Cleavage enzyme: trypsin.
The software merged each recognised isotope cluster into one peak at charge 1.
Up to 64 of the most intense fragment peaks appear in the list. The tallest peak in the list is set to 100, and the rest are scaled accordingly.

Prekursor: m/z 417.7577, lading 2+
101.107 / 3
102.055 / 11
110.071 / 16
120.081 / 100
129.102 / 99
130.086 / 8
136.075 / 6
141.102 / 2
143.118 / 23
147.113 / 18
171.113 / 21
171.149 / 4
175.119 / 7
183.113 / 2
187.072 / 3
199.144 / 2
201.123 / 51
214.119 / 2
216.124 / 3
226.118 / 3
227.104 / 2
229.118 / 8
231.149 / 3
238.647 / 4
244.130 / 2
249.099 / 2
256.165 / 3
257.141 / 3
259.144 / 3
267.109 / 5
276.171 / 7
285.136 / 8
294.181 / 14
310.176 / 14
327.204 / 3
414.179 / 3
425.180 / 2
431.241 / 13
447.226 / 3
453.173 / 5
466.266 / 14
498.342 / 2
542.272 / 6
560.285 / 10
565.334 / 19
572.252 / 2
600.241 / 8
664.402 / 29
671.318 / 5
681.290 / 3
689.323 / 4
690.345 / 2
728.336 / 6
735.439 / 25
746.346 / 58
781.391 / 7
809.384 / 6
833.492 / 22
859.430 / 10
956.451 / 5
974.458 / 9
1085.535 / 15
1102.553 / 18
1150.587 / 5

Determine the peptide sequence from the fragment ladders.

Neutral mass 833.501 Da (precursor m/z 417.7577, 2+).

y series, read from the C-terminus, starting from water plus a proton (19.018):
y1 147.113: +128.095 = K
y2 310.176: +163.063 = Y
y ion 466.266: +156.090 = a gap consistent with R, or G + V
y ion 565.334: +99.068 = V
y ion 664.402: +99.068 = V
y ion 735.439: +71.037 = A
Intact peptide (MH+) less the final y ion: 99.07 = V

Putting the steps together: VAVV[gap 156.090]YK. This is not a full sequence.

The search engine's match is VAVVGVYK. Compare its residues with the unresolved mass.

156.090: GV, 156.090 by calculation
The whole peptide comes to 833.501 Da, against 833.501 measured.

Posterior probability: 0.99
Fragment annotation: 101.107 = imm. K | 129.102 = y1-H2O+ | 130.086 = y1-NH3+ | 136.075 = imm. Y | 143.118 = a2+ | 147.113 = y1+ | 171.113 = b2+ | 256.165 = int(VVG) | 310.176 = y2+ | 327.204 = int(AVVG) | 466.266 = y4+ | 565.334 = y5+ | 664.402 = y6+ | 735.439 = y7+